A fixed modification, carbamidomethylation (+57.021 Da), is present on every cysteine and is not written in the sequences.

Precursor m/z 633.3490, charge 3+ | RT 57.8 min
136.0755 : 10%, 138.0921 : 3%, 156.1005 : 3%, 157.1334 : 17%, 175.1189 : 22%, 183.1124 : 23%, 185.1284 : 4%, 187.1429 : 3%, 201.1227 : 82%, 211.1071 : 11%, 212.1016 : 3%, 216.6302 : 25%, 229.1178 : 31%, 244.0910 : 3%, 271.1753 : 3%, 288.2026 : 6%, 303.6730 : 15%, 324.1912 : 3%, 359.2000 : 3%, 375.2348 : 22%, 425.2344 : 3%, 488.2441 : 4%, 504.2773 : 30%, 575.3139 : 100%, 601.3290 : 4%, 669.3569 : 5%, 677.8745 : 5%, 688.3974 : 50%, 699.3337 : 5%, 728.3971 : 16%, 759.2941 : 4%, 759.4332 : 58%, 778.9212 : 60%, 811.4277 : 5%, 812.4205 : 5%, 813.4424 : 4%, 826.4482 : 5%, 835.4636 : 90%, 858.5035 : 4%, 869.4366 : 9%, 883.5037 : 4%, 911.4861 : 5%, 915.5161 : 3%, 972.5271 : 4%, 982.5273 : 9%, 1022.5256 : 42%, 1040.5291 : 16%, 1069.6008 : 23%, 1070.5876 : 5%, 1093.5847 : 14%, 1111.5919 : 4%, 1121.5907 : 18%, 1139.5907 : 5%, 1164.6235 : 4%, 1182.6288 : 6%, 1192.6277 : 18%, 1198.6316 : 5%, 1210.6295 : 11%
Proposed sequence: EVITTREPGGVAIAESIR
Conf.: near certain
Calculated mass: 1897.0269 Da
Mass error: -0.9 ppm
Share of listed intensity explained: 82%
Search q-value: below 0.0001
Protein's organism: Streptococcus mutans
Neutral mass: 1897.025 Da
Order not shown by the fragments: E1-V2, P8-G9
Fragment matches:
internal-AI-CO	157.1334
y1	175.1189
internal-AI	185.1284
a2	201.1227
b2-H2O	211.1071
internal-PGG	212.1016
b2	229.1178
y2-NH3	271.1753
y2	288.2026
b3-H2O	324.1912
internal-TTR	359.2000
y3	375.2348
b4-H2O	425.2344
internal-TTRE	488.2441
y4	504.2773
y5	575.3139
y13-NH3^2	669.3569
y13^2	677.8745
y6	688.3974
y14^2	728.3971
y7	759.4332
y15^2	778.9212
b7-H2O	811.4277
b7-NH3	812.4205
y16^2	835.4636
y8	858.5035
y9	915.5161
b10-H2O	1022.5256
b10	1040.5291
y11	1069.6008
b11-H2O	1121.5907
b12-H2O	1192.6277
y12	1198.6316
b12	1210.6295

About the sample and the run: Derived from Streptococcus mutans serotype C. The sample: material: cytoplasmic membrane; medium: Terleckyj defined medium; genotype: wild type. Enzyme used for proteolysis: trypsin. Spectra were acquired on Q Exactive HF.